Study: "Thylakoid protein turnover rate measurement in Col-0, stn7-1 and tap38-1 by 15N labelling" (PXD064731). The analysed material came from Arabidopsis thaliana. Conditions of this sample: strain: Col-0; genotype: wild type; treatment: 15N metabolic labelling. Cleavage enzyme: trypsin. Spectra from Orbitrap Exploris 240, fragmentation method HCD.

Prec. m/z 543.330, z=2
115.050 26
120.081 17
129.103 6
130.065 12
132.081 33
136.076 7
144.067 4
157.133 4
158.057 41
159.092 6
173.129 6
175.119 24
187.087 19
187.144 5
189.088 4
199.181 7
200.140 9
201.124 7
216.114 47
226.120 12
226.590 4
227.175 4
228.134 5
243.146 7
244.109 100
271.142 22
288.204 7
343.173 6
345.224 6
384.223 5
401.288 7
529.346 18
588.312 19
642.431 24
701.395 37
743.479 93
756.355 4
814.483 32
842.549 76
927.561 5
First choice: GWVTLQLIR, near certain
Molecular formula: C51H84N14O12
Monoisotopic mass: 1084.6393 Da
Backbone bonds with an ion: 7 of 8
Order not shown by the fragments: G1-W2
Fragment ions:
ion	m/z
imm(W)	159.092
VT-CO internal	173.129
y1	175.119
LI-CO internal	199.181
VT internal	201.124
a2	216.114
LI internal	227.175
b2	244.109
y2	288.204
b3	343.173
y3	401.288
y4	529.346
y5	642.431
y6	743.479
y7	842.549